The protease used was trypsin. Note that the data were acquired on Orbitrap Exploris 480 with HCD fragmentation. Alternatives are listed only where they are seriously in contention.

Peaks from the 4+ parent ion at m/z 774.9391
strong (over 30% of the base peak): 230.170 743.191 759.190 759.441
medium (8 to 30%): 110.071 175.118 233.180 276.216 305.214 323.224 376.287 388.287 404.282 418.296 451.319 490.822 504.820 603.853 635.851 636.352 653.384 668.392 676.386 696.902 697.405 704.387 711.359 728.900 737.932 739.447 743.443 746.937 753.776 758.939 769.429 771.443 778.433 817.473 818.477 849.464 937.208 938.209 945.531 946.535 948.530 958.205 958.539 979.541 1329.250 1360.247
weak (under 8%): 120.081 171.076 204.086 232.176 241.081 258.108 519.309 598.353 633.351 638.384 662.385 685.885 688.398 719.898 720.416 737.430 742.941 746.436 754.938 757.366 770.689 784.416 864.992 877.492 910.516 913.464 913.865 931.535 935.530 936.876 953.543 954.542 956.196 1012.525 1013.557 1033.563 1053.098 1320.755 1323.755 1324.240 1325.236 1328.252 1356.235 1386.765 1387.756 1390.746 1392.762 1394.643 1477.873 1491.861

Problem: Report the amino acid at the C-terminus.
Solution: Lysine (K)

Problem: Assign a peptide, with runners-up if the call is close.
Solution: (tmtpro)-VK(tmtpro)GDM(ox)DVSVPK(tmtpro)VEGEM(ox)K(tmtpro)
ID confidence: confident

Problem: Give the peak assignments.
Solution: whole tag = 305.21; a1 = 376.29; b1 = 404.28; y1 = 451.32; b4(2+) = 504.82; y2 = 598.35; b6(2+) = 635.85; b6(2+)+i = 636.35; b7-18(2+) = 676.39; b8-18(2+) = 719.90; y4-64 = 720.42; b8(2+) = 728.90; y8-64(2+) = 739.45; parent-64(4+) = 758.94; b9-18(2+) = 769.43; parent-17(4+) = 770.69; y8(2+) = 771.44; b9(2+) = 778.43; y4 = 784.42; y5-64 = 849.46; y5 = 913.46; y6-64 = 948.53; y6 = 1012.53; b9-64 = 1491.86